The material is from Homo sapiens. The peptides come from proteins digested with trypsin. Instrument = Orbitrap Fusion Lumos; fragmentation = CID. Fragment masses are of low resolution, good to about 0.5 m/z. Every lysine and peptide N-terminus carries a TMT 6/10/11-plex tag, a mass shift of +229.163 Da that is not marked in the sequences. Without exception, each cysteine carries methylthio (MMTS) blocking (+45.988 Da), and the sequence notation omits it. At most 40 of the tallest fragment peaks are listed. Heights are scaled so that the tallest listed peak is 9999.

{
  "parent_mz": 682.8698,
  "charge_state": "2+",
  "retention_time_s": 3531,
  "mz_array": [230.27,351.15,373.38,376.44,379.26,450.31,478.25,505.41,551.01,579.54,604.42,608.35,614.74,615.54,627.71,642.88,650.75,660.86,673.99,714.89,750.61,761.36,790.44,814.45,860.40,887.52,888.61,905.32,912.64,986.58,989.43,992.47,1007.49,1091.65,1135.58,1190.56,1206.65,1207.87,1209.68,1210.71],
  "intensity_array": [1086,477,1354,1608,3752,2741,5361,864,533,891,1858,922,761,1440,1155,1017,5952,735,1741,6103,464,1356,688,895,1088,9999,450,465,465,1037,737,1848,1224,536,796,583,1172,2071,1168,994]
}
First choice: CVPGEVEK, 0.99
Elemental formula: C53[13C]8H103N11[15N]2O17S2 | Precursor mass error: +0.4 ppm | Intensity explained: 49% | Bond coverage: 6 of 7 | From protein: Nidogen-1 (NID1, P14543)
Assignments:
a1 351.15
y1 376.44
b1 379.26
a2 450.31
b2 478.25
y2 505.41
y3 604.42
parent-H2O^2+ 673.99
b5 761.36
y5 790.44
b6 860.40
y6 887.52
y6 M+1 888.61
y7 986.58
b7 989.43